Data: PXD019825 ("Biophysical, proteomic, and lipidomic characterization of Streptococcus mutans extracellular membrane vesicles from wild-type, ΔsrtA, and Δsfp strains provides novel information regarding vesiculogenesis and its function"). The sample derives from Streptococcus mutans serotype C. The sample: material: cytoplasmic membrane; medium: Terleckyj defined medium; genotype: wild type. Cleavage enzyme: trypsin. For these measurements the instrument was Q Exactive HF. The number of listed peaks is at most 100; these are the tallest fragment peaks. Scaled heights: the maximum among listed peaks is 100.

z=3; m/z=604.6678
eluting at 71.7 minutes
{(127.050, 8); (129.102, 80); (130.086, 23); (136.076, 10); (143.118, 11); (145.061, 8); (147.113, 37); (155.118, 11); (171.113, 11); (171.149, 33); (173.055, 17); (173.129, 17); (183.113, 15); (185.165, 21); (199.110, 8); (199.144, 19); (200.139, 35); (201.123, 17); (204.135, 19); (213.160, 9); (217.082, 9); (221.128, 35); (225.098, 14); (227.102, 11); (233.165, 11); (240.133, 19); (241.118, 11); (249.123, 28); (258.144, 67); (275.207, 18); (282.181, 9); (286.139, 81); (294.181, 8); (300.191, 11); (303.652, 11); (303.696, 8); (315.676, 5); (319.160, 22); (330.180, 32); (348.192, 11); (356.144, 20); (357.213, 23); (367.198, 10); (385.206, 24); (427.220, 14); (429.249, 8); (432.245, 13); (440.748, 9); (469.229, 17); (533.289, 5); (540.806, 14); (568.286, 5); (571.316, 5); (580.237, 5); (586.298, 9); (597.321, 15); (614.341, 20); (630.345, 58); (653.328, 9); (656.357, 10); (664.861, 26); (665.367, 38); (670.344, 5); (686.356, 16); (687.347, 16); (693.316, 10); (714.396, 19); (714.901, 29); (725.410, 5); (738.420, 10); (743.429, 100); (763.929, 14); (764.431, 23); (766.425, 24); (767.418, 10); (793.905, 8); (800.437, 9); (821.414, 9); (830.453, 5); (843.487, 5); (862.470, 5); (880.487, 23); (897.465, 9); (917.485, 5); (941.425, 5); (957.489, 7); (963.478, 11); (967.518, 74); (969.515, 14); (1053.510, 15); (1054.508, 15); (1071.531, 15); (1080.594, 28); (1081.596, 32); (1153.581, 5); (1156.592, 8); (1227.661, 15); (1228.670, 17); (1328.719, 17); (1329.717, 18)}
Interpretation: N(deam)GIVVTFISHPEELKK, 95%
Monoisotopic mass: 1810.9829 Da
Precursor mass error: -0.7 ppm
Share of listed intensity explained: 56%
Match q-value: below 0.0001
Measured neutral mass: 1810.982 Da
Ion assignments: 129.102 -> y1-H2O, 130.086 -> y1-NH3, 145.061 -> a2, 147.113 -> y1, 173.055 -> b2, 258.144 -> a3, 275.207 -> y2, 282.181 -> internal-VVT-H2O, 286.139 -> b3, 300.191 -> internal-VVT, 330.180 -> internal-VTF-H2O, 348.192 -> internal-VTF, 356.144 -> internal-PEE, 357.213 -> a4, 367.198 -> b4-H2O, 385.206 -> b4, 440.748 -> y7^2, 469.229 -> internal-PEEL, 540.806 -> y9^2, 597.321 -> internal-PEELK, 614.341 -> y10^2, 664.861 -> y11^2, 665.367 -> y11^2 13C, 714.396 -> y12^2, 714.901 -> y12^2 13C, 725.410 -> y6-H2O, 743.429 -> y6, 763.929 -> y13^2, 764.431 -> y13^2 13C, 862.470 -> y7-H2O, 880.487 -> y7, 967.518 -> y8, 1080.594 -> y9, 1081.596 -> y9 13C, 1227.661 -> y10, 1228.670 -> y10 13C, 1328.719 -> y11, 1329.717 -> y11 13C